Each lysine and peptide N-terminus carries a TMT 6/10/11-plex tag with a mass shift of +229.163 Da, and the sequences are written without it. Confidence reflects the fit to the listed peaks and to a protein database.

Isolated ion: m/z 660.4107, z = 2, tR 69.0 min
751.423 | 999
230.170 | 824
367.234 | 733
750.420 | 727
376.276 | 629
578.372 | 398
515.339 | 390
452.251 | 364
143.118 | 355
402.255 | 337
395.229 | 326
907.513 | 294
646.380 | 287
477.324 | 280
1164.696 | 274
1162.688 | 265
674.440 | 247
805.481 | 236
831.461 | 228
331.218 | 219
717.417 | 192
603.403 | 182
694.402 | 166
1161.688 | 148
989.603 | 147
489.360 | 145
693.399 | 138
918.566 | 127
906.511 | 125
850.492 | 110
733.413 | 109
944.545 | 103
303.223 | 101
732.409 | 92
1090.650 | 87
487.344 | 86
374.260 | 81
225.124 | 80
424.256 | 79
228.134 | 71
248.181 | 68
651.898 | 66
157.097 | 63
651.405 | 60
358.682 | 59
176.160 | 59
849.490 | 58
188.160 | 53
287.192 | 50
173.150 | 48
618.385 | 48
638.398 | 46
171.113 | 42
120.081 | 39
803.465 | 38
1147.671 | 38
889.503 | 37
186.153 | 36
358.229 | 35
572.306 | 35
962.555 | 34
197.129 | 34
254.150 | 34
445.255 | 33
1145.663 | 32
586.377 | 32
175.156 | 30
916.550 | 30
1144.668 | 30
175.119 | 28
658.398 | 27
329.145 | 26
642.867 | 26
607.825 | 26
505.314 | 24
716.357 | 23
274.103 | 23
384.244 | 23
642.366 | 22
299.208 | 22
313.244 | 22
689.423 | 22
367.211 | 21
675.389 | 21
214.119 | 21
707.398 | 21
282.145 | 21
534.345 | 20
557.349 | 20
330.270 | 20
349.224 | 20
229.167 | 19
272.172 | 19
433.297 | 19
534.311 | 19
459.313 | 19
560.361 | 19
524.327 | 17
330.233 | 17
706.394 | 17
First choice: TALMANLK (confidence 99%)
Elemental formula: C53[13C]8H108N12[15N]2O15S
Calculated mass: 1318.8048 Da
Explained intensity: 38%
Bond coverage: 7 of 7
Observed mass: 1318.807 Da
Order not shown by the fragments: none
Assigned peaks:
tag ion 230.170
y1 376.276
b3 515.339
b2 402.255
b4 646.380
y4 674.440
y5 805.481
b6 831.461
b1 331.218
b5 717.417
y3 603.403
y7 989.603
y2 489.360
y6 918.566
b7 944.545
a1 303.223
a3 487.344
a2 374.260
precursor-NH3++ 651.898
precursor-H2O++ 651.405
a4 618.385
a6 803.465
y3-NH3 586.377
a7 916.550
b2-H2O 384.244
a5 689.423

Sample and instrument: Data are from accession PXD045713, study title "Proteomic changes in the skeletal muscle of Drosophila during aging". The sample originates from Drosophila melanogaster. Conditions of this sample: run type: fraction series; strain: w1118; material: thorax (skeletal muscle), male; mixed conditions: age 1 week and 8 weeks; fraction: 13. Peptides were produced with trypsin as the protease. Instrument: Orbitrap Fusion, HCD.